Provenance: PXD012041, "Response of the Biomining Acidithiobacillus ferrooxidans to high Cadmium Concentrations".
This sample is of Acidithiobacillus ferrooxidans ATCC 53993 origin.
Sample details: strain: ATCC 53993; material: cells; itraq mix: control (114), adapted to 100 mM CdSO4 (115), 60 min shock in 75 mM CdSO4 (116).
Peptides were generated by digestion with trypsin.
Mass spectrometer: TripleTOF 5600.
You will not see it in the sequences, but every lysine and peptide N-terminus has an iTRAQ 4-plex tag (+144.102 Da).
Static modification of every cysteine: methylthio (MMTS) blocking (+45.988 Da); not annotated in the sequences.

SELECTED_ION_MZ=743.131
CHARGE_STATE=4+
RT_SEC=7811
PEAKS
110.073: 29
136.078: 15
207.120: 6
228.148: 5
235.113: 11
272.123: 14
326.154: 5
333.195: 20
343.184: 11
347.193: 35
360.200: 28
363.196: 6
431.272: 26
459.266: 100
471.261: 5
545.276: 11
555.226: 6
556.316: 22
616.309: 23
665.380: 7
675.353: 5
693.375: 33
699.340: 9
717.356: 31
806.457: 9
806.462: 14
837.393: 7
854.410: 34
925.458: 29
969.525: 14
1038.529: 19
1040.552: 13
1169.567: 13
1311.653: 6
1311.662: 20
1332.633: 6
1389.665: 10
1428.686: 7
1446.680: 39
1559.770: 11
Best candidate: TNVPHIYAVGDVIGGYMLAHTAGQQGR, secure, 99%
Chemical formula: C128[13C]3H205N38[15N]O38S; Matched intensity: 87%; Cleavages seen: 19 of 26; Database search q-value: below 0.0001; Residues the ladder does not order: T1-N2, V9-D11, G23-R27
Ion assignments:
immonium H: 110.073
immonium Y: 136.078
int. VGD: 272.123
b5++: 347.193
b2+: 360.200
a3+: 431.272
b3+: 459.266
y5+: 545.276
b4+: 556.316
y6+: 616.309
a5+: 665.380
b5-H2O+: 675.353
b5+: 693.375
y7-H2O+: 699.340
y7+: 717.356
b6+: 806.462
y8-NH3+: 837.393
y8+: 854.410
y9+: 925.458
b7+: 969.525
y10+: 1038.529
b8+: 1040.552
y11+: 1169.567
b11+: 1311.662
y12+: 1332.633
y13+: 1389.665
y14-H2O+: 1428.686
y14+: 1446.680
y15+: 1559.770